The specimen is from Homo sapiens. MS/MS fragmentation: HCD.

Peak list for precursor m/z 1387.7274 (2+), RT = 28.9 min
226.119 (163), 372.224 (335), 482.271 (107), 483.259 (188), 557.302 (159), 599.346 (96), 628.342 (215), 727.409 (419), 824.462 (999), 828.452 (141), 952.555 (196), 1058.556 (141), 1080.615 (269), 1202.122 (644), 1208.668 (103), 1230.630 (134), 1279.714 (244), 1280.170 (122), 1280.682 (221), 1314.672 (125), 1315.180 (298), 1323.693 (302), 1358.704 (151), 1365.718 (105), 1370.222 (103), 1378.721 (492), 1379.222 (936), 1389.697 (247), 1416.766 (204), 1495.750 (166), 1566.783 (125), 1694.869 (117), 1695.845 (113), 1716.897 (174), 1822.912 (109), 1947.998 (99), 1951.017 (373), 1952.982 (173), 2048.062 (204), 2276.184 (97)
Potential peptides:
- KSGAAAAAVTTETAQHAQGAKPQVQPQK (confident, 99%)
Modified residues: none
Formula: C117H196N38O40
Share of listed intensity explained: 90%
Organism: Homo sapiens
Peak assignments: 824.462: y7 | 1379.222: precursor-NH3++ | 1202.122: b25++ | 1378.721: precursor-H2O++ | 727.409: b9 | 1951.017: b21 | 372.224: y3 | 1323.693: y27++ | 1315.180: y27-NH3++ | 1080.615: y10 | 1279.714: y12 | 1280.682: y26++ isotope | 628.342: b8 | 1416.766: y13 | 2048.062: b22 | 952.555: y8 | 483.259: y4-NH3 | 1716.897: y16 | 1495.750: b16 | 226.119: PQ internal | 557.302: b7 | 1358.704: b15 | 828.452: b10 | 1058.556: b12 | 1230.630: b14 | 1566.783: b17 | 1314.672: b27++ | 1280.170: y26++ | 1694.869: b18 | 1822.912: b20 | 482.271: y4-H2O | 1208.668: y11 | 599.346: y5